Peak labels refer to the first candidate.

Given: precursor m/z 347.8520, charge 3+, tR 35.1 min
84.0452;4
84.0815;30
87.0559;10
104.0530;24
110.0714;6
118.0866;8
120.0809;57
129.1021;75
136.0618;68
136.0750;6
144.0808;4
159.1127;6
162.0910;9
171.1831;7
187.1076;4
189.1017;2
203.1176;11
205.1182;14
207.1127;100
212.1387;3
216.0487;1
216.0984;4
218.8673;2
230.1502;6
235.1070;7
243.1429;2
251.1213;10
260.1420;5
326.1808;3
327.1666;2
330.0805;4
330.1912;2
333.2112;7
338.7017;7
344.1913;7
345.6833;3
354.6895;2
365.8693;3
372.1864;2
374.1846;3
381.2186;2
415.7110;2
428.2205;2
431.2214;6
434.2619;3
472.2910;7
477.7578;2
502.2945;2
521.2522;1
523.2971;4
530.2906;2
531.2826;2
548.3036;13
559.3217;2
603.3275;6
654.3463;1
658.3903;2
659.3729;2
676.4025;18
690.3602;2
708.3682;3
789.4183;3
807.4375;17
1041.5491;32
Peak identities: y1 +V at 118.0866, y2 +S at 205.1182, y3 +K at 333.2112, y4 +T at 434.2619, y5 +N at 548.3036, y6 +K at 676.4025, y6^2 at 338.7017, y7 +M at 807.4375, y8^2 +F at 477.7578, b2 +SF at 235.1070, y2-18 at 187.1076, y5-18 at 530.2906, y5-17 at 531.2826, y6-18 at 658.3903, y6-17 at 659.3729, y6-17^2 at 330.1912, y7-18 at 789.4183, a2 at 207.1127, int TK-18 at 212.1387, int NT at 216.0984, int TK at 230.1502, int KN at 243.1429, int MK at 260.1420, int KNT-18 at 326.1808, int KNT at 344.1913, int MKN at 374.1846, int NTKS at 431.2214, int KNTK at 472.2910, int FMKN at 521.2522, imm. K-17 at 84.0815, imm. N at 87.0559, imm. M at 104.0530, imm. F at 120.0809
Best candidate: SFMKNTKSV (99%)
Mods: none
Molecular formula: C45H76N12O14S
Mass error: +1.6 ppm
Protein's organism: Homo sapiens
Measured neutral mass: 1040.534 Da

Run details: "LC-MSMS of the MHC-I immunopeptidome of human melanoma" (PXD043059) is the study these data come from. Material from Homo sapiens was analysed. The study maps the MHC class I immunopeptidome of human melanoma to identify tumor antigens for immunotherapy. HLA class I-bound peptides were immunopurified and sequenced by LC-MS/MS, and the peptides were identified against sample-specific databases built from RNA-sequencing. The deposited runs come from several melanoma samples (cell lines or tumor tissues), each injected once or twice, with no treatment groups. The workflow contained no protease digestion step. The instrument used was orbitrap.